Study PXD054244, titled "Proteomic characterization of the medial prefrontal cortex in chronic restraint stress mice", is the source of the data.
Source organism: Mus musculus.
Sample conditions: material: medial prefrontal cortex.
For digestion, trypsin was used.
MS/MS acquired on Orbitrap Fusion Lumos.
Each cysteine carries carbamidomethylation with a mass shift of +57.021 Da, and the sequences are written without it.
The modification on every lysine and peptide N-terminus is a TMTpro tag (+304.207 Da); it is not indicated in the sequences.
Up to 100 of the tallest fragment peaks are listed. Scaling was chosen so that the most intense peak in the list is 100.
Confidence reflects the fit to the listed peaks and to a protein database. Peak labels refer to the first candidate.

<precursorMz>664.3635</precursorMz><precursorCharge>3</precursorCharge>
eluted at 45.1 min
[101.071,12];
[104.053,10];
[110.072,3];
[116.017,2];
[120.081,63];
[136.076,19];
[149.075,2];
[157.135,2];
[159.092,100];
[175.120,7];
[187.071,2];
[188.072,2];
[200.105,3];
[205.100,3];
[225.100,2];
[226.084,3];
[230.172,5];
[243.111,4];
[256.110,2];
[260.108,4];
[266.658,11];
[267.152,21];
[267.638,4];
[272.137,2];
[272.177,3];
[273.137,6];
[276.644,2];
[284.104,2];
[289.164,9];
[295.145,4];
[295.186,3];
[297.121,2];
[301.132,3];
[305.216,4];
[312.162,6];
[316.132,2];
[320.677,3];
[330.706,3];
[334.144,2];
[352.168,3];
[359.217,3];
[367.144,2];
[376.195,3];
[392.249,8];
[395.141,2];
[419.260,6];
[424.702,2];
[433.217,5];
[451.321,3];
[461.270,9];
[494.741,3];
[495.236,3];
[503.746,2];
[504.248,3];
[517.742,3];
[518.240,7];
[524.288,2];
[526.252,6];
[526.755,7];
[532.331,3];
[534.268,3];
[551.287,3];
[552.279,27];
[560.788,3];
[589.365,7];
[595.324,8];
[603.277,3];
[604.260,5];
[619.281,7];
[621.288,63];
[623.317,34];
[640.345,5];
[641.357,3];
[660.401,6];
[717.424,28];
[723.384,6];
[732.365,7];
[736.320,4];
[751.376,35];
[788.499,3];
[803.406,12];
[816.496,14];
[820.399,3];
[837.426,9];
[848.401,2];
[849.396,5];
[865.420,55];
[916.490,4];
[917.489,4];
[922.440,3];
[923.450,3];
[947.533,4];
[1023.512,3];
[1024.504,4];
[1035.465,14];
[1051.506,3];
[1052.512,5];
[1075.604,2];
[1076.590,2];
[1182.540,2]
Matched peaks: 101.07 Imm-Q, 104.05 Imm-M, 175.12 y1, 272.14 y2-NH3, 289.16 y2, 305.22 tag ion, 419.26 b1, 589.37 b3, 619.28 y5, 660.40 b4, 717.42 b5, 732.37 y6, 788.50 a6, 803.41 y7, 816.50 b6, 916.49 y8, 917.49 y8+i, 947.53 b7, 1075.60 b8
Hits:
1) NIGAGVMQIAISQDNR [0.99]
Molecular formula: C77[13C]7H144N24[15N]2O27S
Mass error: +4.8 ppm
Share of listed intensity explained: 18%
Backbone bonds with an ion: 12 of 15
Organism: Mus musculus